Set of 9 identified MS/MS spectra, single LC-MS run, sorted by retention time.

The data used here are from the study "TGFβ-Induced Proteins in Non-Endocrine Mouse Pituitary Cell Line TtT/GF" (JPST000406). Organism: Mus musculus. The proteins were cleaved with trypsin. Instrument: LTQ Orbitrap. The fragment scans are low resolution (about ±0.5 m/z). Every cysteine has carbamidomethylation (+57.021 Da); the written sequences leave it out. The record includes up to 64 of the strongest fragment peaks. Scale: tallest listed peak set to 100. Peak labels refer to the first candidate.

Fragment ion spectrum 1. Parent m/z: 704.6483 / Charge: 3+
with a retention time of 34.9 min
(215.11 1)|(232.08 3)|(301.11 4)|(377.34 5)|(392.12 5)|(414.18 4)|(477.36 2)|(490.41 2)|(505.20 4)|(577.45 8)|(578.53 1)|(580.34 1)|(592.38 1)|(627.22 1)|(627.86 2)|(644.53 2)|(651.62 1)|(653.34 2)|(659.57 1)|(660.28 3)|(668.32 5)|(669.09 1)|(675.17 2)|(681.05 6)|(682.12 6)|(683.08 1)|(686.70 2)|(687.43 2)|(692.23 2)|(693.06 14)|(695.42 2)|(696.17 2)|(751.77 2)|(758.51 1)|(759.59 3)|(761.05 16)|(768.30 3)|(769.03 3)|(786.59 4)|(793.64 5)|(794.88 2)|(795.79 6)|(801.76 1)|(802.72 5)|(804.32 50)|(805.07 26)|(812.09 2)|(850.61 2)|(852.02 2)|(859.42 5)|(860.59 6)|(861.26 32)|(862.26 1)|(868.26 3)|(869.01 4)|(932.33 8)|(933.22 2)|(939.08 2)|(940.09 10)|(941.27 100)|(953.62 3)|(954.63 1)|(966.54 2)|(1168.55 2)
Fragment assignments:
- 377.34: y3
- 577.45: y5
- 953.62: y8
- 761.05: y14(2+)
- 804.32: y15(2+)
- 861.26: y16(2+)
- 941.27: y17(2+)
- 232.08: b2
- 392.12: b3
- 505.20: b4
- 660.28: b12(2+)
- 768.30: b14(2+)
- 852.02: y16-H2O(2+)
- 859.42: b16-H2O(2+)
- 932.33: y17-H2O(2+) or y17-NH3(2+)
- 578.53: y5+i
- 954.63: y8+i
Shortlist:
1. ACCISTGGHSQCSESLPVR(+6.02) | 0.99
From protein: Fibronectin type III domain-containing protein 3B (Fndc3b, Q6NWW9) | Protein's organism: Mus musculus

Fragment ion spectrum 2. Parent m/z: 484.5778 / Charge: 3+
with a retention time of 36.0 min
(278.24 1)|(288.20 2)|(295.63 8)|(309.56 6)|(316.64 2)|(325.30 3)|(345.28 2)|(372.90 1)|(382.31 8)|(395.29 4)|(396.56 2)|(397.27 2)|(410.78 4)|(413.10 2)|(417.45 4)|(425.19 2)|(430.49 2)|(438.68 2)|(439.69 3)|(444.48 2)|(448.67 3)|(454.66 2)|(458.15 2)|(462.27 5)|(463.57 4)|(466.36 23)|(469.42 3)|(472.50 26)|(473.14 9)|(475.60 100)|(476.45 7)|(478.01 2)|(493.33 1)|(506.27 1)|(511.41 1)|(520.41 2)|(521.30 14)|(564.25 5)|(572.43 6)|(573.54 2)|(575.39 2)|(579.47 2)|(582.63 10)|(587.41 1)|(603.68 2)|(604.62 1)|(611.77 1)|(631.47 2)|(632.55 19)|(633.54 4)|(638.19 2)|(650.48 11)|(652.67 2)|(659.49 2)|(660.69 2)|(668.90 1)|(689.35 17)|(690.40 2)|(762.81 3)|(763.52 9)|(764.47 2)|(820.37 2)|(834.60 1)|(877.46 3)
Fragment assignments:
- 325.30: y3
- 462.27: y4
- 575.39: y5
- 632.55: y6
- 316.64: y6(2+)
- 763.52: y7
- 382.31: y7(2+)
- 466.36: y9(2+)
- 521.30: b4
- 689.35: b6
- 345.28: b6(2+)
- 410.78: b7(2+)
- 877.46: b8
- 564.25: b10(2+)
- 650.48: b12(2+)
- 633.54: y6+i
- 690.40: b6+i
- 764.47: y7+i
Shortlist:
1. R(+6.02)DGWPAMGIHGDK(+6.02) | 0.99
From protein: Probable ATP-dependent RNA helicase DDX5 (Ddx5, Q61656) | Protein's organism: Mus musculus

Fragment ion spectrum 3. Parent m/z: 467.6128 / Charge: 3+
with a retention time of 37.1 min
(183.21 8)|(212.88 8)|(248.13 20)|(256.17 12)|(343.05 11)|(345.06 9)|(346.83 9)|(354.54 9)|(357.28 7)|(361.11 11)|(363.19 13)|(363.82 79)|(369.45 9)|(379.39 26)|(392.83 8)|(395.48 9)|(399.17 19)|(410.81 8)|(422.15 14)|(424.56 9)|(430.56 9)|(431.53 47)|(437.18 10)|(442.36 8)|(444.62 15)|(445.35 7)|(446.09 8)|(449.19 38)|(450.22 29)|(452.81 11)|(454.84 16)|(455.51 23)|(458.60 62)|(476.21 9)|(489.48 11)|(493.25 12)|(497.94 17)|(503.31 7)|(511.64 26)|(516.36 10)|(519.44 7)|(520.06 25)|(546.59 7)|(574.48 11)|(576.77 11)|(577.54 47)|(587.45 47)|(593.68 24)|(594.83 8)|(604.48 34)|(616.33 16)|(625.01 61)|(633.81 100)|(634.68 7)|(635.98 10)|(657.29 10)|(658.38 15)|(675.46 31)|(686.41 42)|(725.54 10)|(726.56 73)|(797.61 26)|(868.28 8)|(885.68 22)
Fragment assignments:
- 379.39: y3
- 516.36: y4
- 726.56: y6
- 363.82: y6(2+)
- 797.61: y7
- 520.06: y9(2+)
- 577.54: y10(2+)
- 633.81: y11(2+)
- 604.48: b5
- 675.46: b6
- 885.68: b8
- 625.01: b11(2+)
- 587.45: b5-NH3
Shortlist:
1. K(+6.02)LDIQAPLHPEK(+6.02) | 0.99
From protein: Mitochondrial disaggregase (Clpb, Q60649) | Protein's organism: Mus musculus

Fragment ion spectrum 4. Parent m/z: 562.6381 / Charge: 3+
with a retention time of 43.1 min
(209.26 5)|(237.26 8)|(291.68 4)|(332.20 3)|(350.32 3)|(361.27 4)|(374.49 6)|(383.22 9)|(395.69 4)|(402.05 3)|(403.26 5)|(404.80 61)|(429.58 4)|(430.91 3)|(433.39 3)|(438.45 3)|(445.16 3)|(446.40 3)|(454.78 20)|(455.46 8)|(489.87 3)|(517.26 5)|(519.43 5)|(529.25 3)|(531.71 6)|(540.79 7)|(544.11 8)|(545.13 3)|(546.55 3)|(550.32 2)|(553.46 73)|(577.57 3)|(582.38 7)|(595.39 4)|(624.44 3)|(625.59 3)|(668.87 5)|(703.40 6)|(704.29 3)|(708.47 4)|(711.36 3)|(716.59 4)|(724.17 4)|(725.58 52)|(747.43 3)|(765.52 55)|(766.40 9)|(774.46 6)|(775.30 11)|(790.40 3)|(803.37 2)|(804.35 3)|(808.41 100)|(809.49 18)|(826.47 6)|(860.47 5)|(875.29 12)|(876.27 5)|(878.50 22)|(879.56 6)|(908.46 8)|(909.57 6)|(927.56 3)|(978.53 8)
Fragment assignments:
- 582.38: y4
- 711.36: y5
- 808.41: y6
- 404.80: y6(2+)
- 978.53: y8
- 489.87: y8(2+)
- 668.87: y12(2+)
- 725.58: y13(2+)
- 775.30: y14(2+)
- 237.26: b2
- 350.32: b3
- 595.39: b6
- 708.47: b7
- 765.52: b8
- 383.22: b8(2+)
- 878.50: b9
- 790.40: y6-H2O
- 332.20: b3-H2O
- 747.43: b8-H2O
- 209.26: a2
- 766.40: b8+i
- 809.49: y6+i
- 879.56: b9+i
Shortlist:
1. HVLSGTLGIPEHTYR(+6.02) | 0.99
From protein: Thy-1 membrane glycoprotein (Thy1, P01831) | Protein's organism: Mus musculus

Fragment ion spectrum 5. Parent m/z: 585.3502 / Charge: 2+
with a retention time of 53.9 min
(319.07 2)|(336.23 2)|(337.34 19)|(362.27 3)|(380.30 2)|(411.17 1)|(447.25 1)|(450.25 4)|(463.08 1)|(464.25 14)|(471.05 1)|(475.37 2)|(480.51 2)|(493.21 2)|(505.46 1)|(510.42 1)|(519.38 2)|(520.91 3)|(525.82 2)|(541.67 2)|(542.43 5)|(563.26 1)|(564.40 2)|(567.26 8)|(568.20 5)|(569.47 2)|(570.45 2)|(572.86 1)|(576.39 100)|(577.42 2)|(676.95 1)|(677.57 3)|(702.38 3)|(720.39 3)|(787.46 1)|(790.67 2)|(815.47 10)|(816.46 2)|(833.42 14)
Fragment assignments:
- 337.34: y3
- 450.25: y4
- 677.57: y6
- 790.67: y7
- 464.25: y8(2+)
- 520.91: y9(2+)
- 720.39: b6
- 833.42: b7
- 362.27: b3-H2O
- 475.37: b4-H2O
- 702.38: b6-H2O
- 815.47: b7-H2O
- 576.39: parent-H2O(2+)
Shortlist:
1. ELHINLIPSK(+6.02) | 0.99
From protein: Heat shock protein HSP 90-alpha (Hsp90aa1, P07901) | Protein's organism: Mus musculus

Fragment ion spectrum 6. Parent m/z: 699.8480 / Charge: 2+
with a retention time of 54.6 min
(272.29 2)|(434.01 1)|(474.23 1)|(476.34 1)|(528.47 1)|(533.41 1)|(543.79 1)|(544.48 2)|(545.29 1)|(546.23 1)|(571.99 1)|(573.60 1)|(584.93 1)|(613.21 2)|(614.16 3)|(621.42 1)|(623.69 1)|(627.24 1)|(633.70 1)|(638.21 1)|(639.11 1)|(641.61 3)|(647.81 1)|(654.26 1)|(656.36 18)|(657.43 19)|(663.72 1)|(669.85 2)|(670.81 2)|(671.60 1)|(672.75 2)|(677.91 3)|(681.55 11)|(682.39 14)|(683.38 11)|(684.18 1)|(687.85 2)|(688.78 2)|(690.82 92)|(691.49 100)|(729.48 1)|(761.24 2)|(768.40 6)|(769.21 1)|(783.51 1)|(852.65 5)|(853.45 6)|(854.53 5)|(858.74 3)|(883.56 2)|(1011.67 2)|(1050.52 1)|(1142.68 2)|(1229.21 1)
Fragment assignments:
- 768.40: y6
- 883.56: y7
- 614.16: b5-NH3
- 690.82: parent-H2O(2+)
- 769.21: y6+i
Shortlist:
1. QQMQDFFLAHK(+6.02) | 0.95
From protein: Serrate RNA effector molecule homolog (Srrt, Q99MR6) | Protein's organism: Mus musculus

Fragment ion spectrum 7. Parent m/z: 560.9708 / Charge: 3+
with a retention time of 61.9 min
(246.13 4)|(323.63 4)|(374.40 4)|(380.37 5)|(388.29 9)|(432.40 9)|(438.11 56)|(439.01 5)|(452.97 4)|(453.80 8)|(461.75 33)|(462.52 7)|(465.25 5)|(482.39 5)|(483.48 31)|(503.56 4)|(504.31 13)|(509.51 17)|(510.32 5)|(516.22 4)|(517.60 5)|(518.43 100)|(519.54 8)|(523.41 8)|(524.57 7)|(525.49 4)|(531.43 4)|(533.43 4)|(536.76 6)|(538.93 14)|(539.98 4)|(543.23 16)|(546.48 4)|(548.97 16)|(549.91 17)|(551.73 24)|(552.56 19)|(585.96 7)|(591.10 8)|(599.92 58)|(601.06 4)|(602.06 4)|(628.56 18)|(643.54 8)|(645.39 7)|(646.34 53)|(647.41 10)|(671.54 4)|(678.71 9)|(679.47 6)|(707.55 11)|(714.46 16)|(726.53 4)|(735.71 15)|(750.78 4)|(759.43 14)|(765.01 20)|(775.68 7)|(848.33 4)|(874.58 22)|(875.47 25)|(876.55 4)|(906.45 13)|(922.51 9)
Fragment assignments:
- 483.48: y5
- 646.34: y6
- 759.43: y7
- 380.37: y7(2+)
- 906.45: y8
- 453.80: y8(2+)
- 523.41: y14(3+)
- 388.29: b7(2+)
- 922.51: b8
- 461.75: b8(2+)
- 599.92: b10(2+)
- 628.56: b11(2+)
- 714.46: b13(2+)
- 765.01: b14(2+)
- 465.25: y5-H2O
- 518.43: b9(2+) or b5
Shortlist:
1. LHGLPEQFLYGTATK(+6.02) | 0.99
From protein: DNA topoisomerase 2-beta (Top2b, Q64511) | Protein's organism: Mus musculus

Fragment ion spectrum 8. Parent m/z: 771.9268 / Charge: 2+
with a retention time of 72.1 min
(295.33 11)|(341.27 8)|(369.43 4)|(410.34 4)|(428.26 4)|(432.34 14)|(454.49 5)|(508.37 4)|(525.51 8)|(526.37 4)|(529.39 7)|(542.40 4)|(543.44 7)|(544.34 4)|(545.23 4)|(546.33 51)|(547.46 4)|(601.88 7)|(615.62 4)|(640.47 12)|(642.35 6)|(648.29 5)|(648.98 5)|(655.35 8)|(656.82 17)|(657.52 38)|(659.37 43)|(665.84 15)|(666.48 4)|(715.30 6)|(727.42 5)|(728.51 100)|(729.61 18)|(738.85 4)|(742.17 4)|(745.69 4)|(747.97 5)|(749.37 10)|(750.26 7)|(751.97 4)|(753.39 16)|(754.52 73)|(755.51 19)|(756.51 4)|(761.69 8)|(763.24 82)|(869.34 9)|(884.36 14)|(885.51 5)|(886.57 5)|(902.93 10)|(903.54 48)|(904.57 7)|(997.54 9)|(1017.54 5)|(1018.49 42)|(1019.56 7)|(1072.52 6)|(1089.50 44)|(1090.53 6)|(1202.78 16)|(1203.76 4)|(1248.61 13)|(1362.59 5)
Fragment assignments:
- 295.33: y2
- 432.34: y3
- 546.33: y4
- 659.37: y5
- 903.54: y7
- 1018.49: y8
- 1089.50: y9
- 1202.78: y10
- 601.88: y10(2+)
- 665.84: y11(2+)
- 341.27: b3
- 454.49: b4
- 525.51: b5
- 640.47: b6
- 884.36: b8
- 997.54: b9
- 1248.61: b11
- 1362.59: b12
- 529.39: y4-NH3
- 642.35: y5-NH3
- 1072.52: y9-NH3
- 656.82: y11-H2O(2+)
- 508.37: b5-NH3
- 753.39: b7-H2O
- 763.24: parent-H2O(2+)
- 547.46: y4+i
- 904.57: y7+i
- 1019.56: y8+i
- 1090.53: y9+i
- 1203.76: y10+i
Shortlist:
1. LVQLADMLLNHNR(+6.02) | 0.99
From protein: Myb-binding protein 1A (Mybbp1a, Q7TPV4) | Protein's organism: Mus musculus

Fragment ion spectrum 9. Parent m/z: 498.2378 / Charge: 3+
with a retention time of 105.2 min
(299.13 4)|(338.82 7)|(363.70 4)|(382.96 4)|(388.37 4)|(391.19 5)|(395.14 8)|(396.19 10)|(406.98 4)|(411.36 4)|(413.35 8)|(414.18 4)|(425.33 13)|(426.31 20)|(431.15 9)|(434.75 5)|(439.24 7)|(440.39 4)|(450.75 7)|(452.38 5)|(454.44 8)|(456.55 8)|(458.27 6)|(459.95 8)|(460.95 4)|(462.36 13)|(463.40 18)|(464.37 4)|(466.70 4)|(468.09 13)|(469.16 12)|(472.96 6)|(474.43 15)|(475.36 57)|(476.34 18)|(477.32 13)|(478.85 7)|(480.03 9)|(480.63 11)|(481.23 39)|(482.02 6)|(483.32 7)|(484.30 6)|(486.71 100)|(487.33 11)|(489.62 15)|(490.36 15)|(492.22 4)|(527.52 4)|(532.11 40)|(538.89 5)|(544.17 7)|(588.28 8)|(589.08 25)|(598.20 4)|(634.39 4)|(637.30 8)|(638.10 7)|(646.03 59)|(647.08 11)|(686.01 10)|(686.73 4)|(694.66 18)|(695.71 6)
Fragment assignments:
- 475.36: y7(2+)
- 532.11: y8(2+)
- 589.08: y9(2+)
- 646.03: y10(2+)
- 431.15: b4
- 544.17: b5
Shortlist:
1. DSNNLCLHFNPR(+6.02) | 0.99
From protein: Galectin-1 (Lgals1, P16045) | Protein's organism: Mus musculus